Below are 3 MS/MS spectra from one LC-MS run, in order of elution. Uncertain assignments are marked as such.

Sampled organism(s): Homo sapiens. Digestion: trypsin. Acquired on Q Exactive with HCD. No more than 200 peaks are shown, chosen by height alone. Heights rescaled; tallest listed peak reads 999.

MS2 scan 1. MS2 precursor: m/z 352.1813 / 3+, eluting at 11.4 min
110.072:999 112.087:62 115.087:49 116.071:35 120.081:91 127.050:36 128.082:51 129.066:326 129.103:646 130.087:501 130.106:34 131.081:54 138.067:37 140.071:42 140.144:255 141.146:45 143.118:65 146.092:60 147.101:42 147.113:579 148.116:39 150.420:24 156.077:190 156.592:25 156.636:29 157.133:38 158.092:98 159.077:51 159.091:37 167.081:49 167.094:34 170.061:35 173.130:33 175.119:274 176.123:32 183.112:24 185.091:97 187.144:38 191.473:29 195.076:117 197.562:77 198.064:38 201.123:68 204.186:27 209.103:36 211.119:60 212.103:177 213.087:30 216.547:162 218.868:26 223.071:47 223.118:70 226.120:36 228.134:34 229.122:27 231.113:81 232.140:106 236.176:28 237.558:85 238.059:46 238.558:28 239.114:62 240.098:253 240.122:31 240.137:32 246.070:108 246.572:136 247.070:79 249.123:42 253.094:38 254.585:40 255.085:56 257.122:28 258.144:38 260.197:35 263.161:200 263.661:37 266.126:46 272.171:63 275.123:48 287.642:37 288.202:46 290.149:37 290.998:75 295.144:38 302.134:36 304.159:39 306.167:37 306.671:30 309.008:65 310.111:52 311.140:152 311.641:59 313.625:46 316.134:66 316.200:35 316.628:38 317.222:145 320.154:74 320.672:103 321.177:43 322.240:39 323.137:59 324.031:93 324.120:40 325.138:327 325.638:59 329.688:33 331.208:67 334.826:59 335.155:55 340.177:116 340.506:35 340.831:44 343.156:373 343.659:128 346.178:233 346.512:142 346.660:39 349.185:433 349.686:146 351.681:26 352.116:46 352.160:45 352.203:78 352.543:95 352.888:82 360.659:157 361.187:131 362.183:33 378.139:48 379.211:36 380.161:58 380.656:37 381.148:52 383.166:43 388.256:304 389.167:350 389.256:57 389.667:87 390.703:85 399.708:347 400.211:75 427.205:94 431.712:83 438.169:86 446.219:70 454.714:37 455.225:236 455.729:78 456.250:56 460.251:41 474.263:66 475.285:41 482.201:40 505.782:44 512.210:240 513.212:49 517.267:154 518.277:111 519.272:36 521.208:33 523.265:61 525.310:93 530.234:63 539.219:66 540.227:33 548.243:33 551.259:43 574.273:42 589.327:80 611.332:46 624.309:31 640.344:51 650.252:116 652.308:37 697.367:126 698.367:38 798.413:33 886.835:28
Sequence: QQTGDHAGIK (0.99)
PTMs: none; Precursor mass error: +1.7 ppm; Taxon: Homo sapiens; Cleavage: one end was not made by the enzyme
Annotation: 147.113 y1, 260.197 y2, 317.222 y3, 388.256 y4, 525.310 y5, 263.161 y5^2+, 640.344 y6, 320.672 y6^2+, 697.367 y7, 349.185 y7^2+, 798.413 y8, 399.708 y8^2+, 257.122 b2, 454.714 b9^2+, 129.103 y1-H2O, 130.087 y1-NH3, 340.177 y7-H2O^2+, 390.703 y8-H2O^2+, 455.225 y9-NH3^2+, 239.114 b2-H2O, 240.098 b2-NH3, 512.210 b5-H2O, 650.252 b6-NH3, 325.138 b6-H2O^2+, 360.659 b7-H2O^2+, 389.167 b8-H2O^2+, 346.178 precursor-H2O^3+, 129.066 int AG, 131.081 int TG-CO, 159.077 int TG, 209.103 int HA, 253.094 int DH, 266.126 int HAG, 379.211 int HAGI, 110.072 imm(H), 130.106 y1-H2O iso1, 148.116 y1 iso1, 263.661 y5^2+ iso1, 321.177 y6^2+ iso1, 325.638 b6-H2O^2+ iso1, 346.512 precursor-H2O^3+ iso1, 349.686 y7^2+ iso1, 389.256 y4 iso1, 389.667 b8-H2O^2+ iso1, 400.211 y8^2+ iso1, 455.729 y9-NH3^2+ iso1, 513.212 b5-H2O iso1, 698.367 y7 iso1

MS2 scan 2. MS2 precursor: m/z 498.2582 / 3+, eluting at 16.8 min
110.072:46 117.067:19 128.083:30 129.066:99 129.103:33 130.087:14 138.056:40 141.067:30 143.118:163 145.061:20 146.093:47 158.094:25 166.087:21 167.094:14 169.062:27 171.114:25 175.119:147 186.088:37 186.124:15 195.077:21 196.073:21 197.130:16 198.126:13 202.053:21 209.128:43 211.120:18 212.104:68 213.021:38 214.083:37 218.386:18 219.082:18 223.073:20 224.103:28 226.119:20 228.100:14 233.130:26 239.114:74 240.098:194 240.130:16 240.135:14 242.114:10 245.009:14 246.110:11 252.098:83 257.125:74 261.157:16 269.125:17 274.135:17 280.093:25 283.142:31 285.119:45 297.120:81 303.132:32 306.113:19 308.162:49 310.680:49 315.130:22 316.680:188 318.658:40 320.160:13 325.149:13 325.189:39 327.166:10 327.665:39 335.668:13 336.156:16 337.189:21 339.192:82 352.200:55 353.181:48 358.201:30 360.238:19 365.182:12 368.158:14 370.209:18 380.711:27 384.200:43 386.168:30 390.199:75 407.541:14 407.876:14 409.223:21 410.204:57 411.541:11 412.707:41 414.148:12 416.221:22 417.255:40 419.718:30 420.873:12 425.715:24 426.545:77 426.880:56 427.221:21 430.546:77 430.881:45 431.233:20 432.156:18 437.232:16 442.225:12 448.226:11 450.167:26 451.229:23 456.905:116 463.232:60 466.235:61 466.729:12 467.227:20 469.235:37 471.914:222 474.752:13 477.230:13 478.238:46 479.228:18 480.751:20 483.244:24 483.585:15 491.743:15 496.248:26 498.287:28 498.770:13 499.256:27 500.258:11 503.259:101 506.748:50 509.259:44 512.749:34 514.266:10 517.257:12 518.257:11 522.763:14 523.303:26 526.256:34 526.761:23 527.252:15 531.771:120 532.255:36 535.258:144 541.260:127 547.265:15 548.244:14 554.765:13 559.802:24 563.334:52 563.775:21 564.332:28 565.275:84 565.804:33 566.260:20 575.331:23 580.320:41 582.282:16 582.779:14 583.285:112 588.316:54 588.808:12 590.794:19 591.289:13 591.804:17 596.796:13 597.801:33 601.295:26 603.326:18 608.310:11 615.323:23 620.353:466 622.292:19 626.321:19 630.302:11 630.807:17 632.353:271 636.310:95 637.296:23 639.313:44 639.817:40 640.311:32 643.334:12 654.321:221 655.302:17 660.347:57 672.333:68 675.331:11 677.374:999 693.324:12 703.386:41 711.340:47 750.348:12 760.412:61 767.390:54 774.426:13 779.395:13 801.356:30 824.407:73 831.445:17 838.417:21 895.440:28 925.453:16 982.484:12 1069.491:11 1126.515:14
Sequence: [Carbamidomethyl]-ASFLRAQERAAES (0.40); alternatively QEALVQM[Oxidation]PYLER (0.15)
Annotation under the best match: 509.259 y9^2+, 565.804 y10^2+, 129.066 b1, 632.353 b5, 316.680 b5^2+, 703.386 b6, 352.200 b6^2+, 831.445 b7, 416.221 b7^2+, 480.751 b8^2+, 615.323 b5-NH3, 308.162 b5-NH3^2+

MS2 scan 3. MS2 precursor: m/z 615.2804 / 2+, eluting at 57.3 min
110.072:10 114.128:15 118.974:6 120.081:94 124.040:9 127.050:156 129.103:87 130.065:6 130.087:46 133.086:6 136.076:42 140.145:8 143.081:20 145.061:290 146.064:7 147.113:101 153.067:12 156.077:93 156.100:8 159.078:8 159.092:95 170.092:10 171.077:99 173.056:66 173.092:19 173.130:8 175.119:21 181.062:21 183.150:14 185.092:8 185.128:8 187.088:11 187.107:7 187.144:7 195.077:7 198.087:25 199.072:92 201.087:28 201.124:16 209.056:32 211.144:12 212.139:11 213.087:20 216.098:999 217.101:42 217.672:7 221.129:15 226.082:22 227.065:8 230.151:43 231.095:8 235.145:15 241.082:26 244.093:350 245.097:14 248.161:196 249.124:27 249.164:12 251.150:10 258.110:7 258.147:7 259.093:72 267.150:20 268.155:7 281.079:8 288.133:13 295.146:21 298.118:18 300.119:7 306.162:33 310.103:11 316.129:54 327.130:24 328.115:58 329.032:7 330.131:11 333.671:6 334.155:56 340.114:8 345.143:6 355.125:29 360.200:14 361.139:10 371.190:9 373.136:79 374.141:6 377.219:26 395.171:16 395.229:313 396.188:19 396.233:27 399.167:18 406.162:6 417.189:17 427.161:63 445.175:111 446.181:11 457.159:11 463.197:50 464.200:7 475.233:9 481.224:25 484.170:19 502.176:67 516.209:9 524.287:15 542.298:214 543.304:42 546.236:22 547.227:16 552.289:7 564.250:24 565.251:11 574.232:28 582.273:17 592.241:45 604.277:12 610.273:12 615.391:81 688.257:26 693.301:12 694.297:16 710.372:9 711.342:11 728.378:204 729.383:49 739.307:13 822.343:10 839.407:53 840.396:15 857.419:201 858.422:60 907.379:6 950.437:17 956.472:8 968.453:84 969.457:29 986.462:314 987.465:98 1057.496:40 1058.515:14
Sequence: [Carbamidomethyl]-DAEEWFFTK (0.70); alternatively D[Carbamidomethyl]AEEWFFTK (0.20)
Taxon: Homo sapiens
Annotation under the best match: 147.113 y1, 248.161 y2, 395.229 y3, 542.298 y4, 728.378 y5, 857.419 y6, 986.462 y7, 1057.496 y8, 173.056 b1, 244.093 b2, 373.136 b3, 502.176 b4, 688.257 b5, 129.103 y1-H2O, 130.087 y1-NH3, 230.151 y2-H2O, 377.219 y3-H2O, 524.287 y4-H2O, 710.372 y5-H2O, 839.407 y6-H2O, 840.396 y6-NH3, 968.453 y7-H2O, 226.082 b2-H2O, 355.125 b3-H2O, 484.170 b4-H2O, 145.061 a1, 216.098 a2, 345.143 a3, 173.092 int AE-CO, 201.087 int AE, 221.129 int FT-CO, 241.082 int EE-H2O, 249.124 int FT, 259.093 int EE, 267.150 int FF-CO, 288.133 int EW-CO, 295.146 int FF, 298.118 int EW-H2O, 306.162 int WF-CO, 316.129 int EW, 330.131 int AEE, 334.155 int WF, 427.161 int EEW-H2O, 445.175 int EEW, 463.197 int EWF, 481.224 int WFF, 516.209 int AEEW, 582.273 int WFFT, 592.241 int EEWF, 120.081 imm(F), 159.092 imm(W), 146.064 a1 iso1, 217.101 a2 iso1, 245.097 b2 iso1, 249.164 y2 iso1, 268.155 int FF-CO iso1, 374.141 b3 iso1, 396.233 y3 iso1, 446.181 int EEW iso1, 464.200 int EWF iso1, 543.304 y4 iso1, 729.383 y5 iso1, 858.422 y6 iso1, 969.457 y7-H2O iso1, 987.465 y7 iso1